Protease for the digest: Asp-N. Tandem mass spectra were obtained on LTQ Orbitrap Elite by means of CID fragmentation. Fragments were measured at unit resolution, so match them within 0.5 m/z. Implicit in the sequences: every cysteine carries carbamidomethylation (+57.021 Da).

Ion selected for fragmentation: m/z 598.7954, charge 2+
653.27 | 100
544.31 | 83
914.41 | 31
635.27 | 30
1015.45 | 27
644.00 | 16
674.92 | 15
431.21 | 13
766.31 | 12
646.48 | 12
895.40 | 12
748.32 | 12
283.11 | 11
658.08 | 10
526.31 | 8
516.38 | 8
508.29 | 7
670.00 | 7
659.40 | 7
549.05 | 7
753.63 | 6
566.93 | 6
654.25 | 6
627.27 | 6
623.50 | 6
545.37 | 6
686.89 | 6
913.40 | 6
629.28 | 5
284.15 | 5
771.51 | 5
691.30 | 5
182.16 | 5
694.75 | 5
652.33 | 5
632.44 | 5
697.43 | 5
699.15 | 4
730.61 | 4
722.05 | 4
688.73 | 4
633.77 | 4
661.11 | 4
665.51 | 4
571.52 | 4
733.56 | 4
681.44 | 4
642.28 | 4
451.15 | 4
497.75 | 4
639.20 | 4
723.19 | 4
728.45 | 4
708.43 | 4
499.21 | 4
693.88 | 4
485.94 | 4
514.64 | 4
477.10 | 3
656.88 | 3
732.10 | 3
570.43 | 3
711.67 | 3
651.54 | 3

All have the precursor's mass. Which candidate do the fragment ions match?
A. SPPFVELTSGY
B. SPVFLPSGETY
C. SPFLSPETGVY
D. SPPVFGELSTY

It is B, SPVFLPSGETY.

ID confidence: 99%
Identified fragments:
- y_6, 653.27
- b_5, 544.31
- b_9, 914.41
- y_6-H2O, 635.27
- b_10, 1015.45
- b_4, 431.21
- y_7, 766.31
- y_8-H2O, 895.40
- y_7-H2O, 748.32
- y_2, 283.11
- b_5-H2O, 526.31
- y_6 M+1, 654.25
- b_5 M+1, 545.37
- y_8, 913.40
- b_3, 284.15
- y_1, 182.16
- y_4-H2O, 451.15
- b_7, 728.45